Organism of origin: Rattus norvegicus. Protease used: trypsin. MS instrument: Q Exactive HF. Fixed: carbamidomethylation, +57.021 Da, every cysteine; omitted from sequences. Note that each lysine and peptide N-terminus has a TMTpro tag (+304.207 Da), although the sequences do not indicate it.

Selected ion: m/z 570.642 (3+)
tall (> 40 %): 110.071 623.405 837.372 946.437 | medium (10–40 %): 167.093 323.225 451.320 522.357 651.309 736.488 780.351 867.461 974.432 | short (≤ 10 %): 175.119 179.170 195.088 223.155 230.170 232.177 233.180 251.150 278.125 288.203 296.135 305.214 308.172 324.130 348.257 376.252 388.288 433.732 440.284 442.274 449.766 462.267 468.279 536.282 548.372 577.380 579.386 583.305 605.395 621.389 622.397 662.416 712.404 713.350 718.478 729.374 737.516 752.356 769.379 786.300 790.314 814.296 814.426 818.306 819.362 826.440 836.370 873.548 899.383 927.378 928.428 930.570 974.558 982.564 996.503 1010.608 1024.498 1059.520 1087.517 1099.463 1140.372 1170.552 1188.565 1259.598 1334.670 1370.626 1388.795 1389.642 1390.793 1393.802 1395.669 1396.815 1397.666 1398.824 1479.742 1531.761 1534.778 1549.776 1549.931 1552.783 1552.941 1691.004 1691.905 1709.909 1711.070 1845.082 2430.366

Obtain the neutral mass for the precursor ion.
1708.904 Da, from (m/z − 1.00728) × 3.

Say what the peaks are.
451.32 = y1 +K; 522.36 = y2 +A; 623.41 = y3 +T; 736.49 = y4 +I; 873.55 = y5 +H; 930.57 = y6 +G; 1334.67 = y9 +CDE; 376.25 = b1 +A; 536.28 = b2 +C; 651.31 = b3 +D; 780.35 = b4 +E; 837.37 = b5 +G; 974.43 = b6 +H; 1087.52 = b7 +I; 1188.57 = b8 +T; 1259.60 = b9 +A; 605.40 = y3-H2O; 718.48 = y4-H2O; 819.36 = b5-H2O; 1170.55 = b8-H2O; 348.26 = a1; 752.36 = a4; 946.44 = a6; 1059.52 = a7; 1709.91 = precursor; 167.09 = internal GH-CO; 195.09 = internal GH; 223.16 = internal HI-CO; 251.15 = internal HI; 308.17 = internal GHI; 324.13 = internal EGH; 110.07 = imm H; 305.21 = intact tag

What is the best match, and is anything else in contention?
ACDEGHITAK
Confidence: 99%

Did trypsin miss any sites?
Count: 0.